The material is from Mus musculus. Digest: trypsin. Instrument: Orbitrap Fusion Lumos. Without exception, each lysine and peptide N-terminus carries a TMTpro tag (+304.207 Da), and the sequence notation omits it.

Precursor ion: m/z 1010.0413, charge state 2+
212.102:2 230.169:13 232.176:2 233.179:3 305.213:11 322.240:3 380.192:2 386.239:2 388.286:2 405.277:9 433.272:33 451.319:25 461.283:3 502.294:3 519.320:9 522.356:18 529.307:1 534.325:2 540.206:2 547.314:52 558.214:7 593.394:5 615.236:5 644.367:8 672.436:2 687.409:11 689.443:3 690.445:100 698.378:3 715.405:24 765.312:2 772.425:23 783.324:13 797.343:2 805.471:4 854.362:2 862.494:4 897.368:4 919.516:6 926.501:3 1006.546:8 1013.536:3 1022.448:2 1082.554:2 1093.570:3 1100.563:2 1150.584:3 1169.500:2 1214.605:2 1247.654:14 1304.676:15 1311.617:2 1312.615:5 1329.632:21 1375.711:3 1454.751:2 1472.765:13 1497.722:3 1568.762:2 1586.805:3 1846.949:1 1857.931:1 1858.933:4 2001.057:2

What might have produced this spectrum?
QNPAGPGSSGGDPAAK (very high)

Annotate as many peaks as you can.
690.445 y4, 547.314 b2, 433.272 b1, 451.319 y1, 715.405 b4, 772.425 b5, 1329.632 b12, 522.356 y2, 1304.676 y12, 1247.654 y11, 1472.765 y14, 305.213 whole tag, 687.409 a4, 519.320 a2, 405.277 a1, 644.367 b3, 1006.546 y8, 919.516 y7, 1312.615 b12-NH3, 593.394 y3, 805.471 y5, 862.494 y6, 698.378 b4-NH3, 926.501 b7, 1013.536 b8, 1093.570 y9, 1375.711 y13, 1586.805 y15, 1497.722 b14, 672.436 y4-H2O, 1568.762 b15, 1100.563 b9, 212.102 int NP, 1311.617 b12-H2O, 1214.605 b11, 380.192 int PAGPG, 1454.751 y14-H2O, 1082.554 b9-H2O, 529.307 b2-H2O

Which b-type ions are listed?
b1, b2, b3, b4, b5, b7, b8, b9, b11, b12, b14 and b15.

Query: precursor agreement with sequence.
theoretical_mz=1010.0412; error=+0.1 ppm.

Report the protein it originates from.
PRKC apoptosis WT1 regulator protein (Pawr, Q925B0), residues 31 to 46.

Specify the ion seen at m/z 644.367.
The signal at m/z 644.367 corresponds to b3, namely the first 3 residues (QNP), charge 1+.